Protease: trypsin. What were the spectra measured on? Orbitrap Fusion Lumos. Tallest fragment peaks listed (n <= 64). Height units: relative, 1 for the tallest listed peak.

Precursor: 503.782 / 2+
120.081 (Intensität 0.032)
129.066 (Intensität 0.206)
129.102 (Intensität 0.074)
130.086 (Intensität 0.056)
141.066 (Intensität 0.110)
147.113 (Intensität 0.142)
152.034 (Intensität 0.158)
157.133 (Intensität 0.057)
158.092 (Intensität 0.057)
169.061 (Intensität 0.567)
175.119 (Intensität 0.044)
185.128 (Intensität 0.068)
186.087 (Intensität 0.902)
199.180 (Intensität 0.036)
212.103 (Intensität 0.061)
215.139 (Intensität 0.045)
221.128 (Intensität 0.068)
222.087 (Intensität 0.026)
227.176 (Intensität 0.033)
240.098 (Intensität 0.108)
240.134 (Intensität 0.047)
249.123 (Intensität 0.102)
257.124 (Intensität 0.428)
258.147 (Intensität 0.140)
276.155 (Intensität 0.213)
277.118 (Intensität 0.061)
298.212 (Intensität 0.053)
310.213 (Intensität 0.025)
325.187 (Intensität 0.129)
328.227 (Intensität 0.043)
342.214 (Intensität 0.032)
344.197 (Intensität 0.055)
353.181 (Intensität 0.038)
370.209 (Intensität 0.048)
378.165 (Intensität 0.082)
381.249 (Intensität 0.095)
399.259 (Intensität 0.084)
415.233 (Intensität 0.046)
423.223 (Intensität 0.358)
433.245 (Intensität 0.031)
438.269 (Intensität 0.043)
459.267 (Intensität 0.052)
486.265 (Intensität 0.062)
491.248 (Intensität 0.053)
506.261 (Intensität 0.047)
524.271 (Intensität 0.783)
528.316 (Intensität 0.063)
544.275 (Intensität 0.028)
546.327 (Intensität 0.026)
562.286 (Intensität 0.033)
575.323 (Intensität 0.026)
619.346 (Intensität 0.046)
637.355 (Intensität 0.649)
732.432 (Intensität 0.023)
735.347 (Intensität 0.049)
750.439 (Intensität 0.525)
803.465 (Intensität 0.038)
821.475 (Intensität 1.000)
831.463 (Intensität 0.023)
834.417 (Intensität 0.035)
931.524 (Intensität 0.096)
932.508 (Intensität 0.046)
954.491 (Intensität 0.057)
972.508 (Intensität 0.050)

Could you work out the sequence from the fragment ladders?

Neutral precursor mass: 1005.549 Da, from m/z 503.782 at charge 2+.

With water plus a proton (19.018) as the starting point, the y ladder from the C-terminus reads:
y1 147.113: +128.095 = K
y2 276.155: +129.042 = E
y3 423.223: +147.068 = F
y4 524.271: +101.048 = T
y5 637.355: +113.084 = L/I
y6 750.439: +113.084 = L/I
y7 821.475: +71.036 = A
Delta (MH+ - last y): 185.08 = a gap that fits A + N, or G + Q (order open)

Reading from the N-terminal end, the b series starts at a proton (1.007):
b2 186.087: +185.080 = a gap that fits A + N, or G + Q (order open)
b3 257.124: +71.037 = A
b4 370.209: +113.085 = L/I

Partial sequence: [185.080 Da]ALLTFEK. L is written for L/I.

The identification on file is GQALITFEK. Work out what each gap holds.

185.080 = GQ (calculated 185.080)
The whole peptide comes to 1005.549 Da, against 1005.549 measured.

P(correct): 0.99
Annotated peaks:
- immonium F, 120.081
- y1-H2O, 129.102
- y1-NH3, 130.086
- y1, 147.113
- int(AL-CO), 157.133
- a2, 158.092
- b2-NH3, 169.061
- int(AL), 185.128
- b2, 186.087
- int(LI-CO), 199.180
- int(IT), 215.139
- int(TF-CO), 221.128
- int(LI), 227.176
- b3-NH3, 240.098
- int(TF), 249.123
- b3, 257.124
- y2-H2O, 258.147
- y2, 276.155
- int(FE), 277.118
- int(ALI), 298.212
- a4, 342.214
- b4-NH3, 353.181
- b4, 370.209
- int(TFE), 378.165
- int(ALIT), 399.259
- y3, 423.223
- int(ITFE), 491.248
- y4-H2O, 506.261
- y4, 524.271
- y5-H2O, 619.346
- y5, 637.355
- y6-H2O, 732.432
- y6, 750.439
- y7-H2O, 803.465
- y7, 821.475
- y8-H2O, 931.524
- y8-NH3, 932.508